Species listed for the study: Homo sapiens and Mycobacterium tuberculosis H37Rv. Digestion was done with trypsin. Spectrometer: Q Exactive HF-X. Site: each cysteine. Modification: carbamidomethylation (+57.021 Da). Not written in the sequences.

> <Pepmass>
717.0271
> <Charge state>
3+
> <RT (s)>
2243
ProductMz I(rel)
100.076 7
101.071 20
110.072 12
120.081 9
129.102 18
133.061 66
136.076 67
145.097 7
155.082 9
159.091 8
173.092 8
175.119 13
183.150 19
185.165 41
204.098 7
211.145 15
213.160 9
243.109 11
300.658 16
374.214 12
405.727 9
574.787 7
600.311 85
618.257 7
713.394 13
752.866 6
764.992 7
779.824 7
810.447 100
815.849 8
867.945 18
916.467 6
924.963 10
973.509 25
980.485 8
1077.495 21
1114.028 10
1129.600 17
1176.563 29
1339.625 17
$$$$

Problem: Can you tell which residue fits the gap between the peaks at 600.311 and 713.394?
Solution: The observed gap, 113.083, agrees with the residue mass of leucine or isoleucine (L/I), 113.084.

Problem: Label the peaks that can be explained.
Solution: 175.119 y1 +R; 374.214 y3 +AQ; 600.311 y5 +PE; 300.658 y5 2+; 713.394 y6 +L; 810.447 y7 +P; 405.727 y7 2+; 973.509 y8 +Y; 1129.600 y10 +GV; 867.945 y15 2+; 924.963 y16 2+ +N; 173.092 b2 +AT; 1077.495 b10; 1176.563 b11 +V; 1339.625 b12 +Y; 980.485 y17-NH3 2+; 155.082 b2-H2O; 145.097 a2; 183.150 internal PI-CO; 211.145 internal PI; 243.109 internal QN; 101.071 imm(Q); 110.072 imm(H); 136.076 imm(Y)

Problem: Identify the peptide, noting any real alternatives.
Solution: ATQNPIEHEGVYPLPEAQR
Certainty: 99%